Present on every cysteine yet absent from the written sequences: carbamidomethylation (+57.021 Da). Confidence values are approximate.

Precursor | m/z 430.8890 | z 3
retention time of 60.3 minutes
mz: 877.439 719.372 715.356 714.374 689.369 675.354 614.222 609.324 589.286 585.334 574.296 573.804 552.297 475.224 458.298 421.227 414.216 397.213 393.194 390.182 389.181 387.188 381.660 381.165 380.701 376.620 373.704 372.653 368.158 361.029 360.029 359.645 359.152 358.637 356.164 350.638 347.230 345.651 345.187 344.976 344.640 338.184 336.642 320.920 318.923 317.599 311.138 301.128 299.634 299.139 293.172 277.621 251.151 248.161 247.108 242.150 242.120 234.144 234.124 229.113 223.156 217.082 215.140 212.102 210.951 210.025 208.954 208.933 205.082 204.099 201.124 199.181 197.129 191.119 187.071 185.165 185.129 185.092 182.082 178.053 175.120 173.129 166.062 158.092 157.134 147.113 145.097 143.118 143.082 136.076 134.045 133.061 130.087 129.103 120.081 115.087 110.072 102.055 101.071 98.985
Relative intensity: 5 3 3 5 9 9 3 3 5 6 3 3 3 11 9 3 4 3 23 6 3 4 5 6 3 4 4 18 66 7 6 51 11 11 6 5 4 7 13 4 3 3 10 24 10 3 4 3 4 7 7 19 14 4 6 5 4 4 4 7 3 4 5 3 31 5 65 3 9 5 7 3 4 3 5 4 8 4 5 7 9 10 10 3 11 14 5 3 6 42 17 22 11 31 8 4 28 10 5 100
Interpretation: IHYYETHLSK (90%)
Precursor error: +3.7 ppm; Matched intensity: 21%; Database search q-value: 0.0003; Protein match: Bud site selection protein 22 (BUD22, Q04347); Position in protein: 79-88; Species: Saccharomyces cerevisiae; Order taken from the database: T6-H7
Fragment ions:
102.055	imm. E
110.072	imm. H
129.103	y1-H2O+
130.087	y1-NH3+
136.076	imm. Y
147.113	y1+
223.156	a2+
234.144	y2+
251.151	b2+
293.172	y5++
347.230	y3+
393.194	y9+++
414.216	b3+
585.334	y5+
589.286	y9++
714.374	y6+
877.439	y7+

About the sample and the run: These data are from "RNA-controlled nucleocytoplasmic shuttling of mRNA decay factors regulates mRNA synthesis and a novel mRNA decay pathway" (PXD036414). This sample is of Saccharomyces cerevisiae origin. Sample conditions: treatment: anti-FLAG pull-down (bait Xrn1-FLAG); extract: SDS-PAGE in-gel tryptic digest. Proteins were cut into peptides with trypsin. Acquisition: HCD on Q Exactive.